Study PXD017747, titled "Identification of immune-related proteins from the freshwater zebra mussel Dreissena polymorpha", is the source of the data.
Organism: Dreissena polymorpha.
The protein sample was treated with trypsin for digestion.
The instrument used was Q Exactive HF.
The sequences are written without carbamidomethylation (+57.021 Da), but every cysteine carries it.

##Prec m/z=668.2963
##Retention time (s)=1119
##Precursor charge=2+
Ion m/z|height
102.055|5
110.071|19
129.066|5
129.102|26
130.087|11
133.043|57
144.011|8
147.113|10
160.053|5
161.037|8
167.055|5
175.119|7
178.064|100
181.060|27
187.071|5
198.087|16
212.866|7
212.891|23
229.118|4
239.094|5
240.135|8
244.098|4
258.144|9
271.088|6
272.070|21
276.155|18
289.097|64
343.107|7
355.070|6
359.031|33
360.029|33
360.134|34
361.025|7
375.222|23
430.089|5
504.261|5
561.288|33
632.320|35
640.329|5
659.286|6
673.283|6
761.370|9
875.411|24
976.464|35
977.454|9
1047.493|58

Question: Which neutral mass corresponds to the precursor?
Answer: First m/z − 1.00728, then × 2: 1334.578 Da.

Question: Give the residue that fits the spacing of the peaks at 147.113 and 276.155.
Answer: The spacing comes out at 129.042. That corresponds to glutamate (E), residue mass 129.043.

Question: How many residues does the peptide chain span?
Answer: A total of 12 residues.

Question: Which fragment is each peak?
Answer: y1 (147.113), y2 (276.155), y3 (375.222), y4 (504.261), y5 (561.288), y6 (632.320), y7 (761.370), y8 (875.411), y9 (976.464), y10 (1047.493), b2 (289.097), b3 (360.134), y1-H2O (129.102), y1-NH3 (130.087), y2-H2O (258.144), b2-H2O (271.088), b2-NH3 (272.070), b3-NH3 (343.107), a1 (133.043), p-H2O^2 (659.286), int. AG (129.066), int. GE (187.071), int. EV (229.118), imm(E) (102.055)

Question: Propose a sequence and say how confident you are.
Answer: CQATNEAGEVEK
Confidence in the match: confident

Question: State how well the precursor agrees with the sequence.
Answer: From the calculated m/z, 668.2959, an error of +0.6 ppm follows.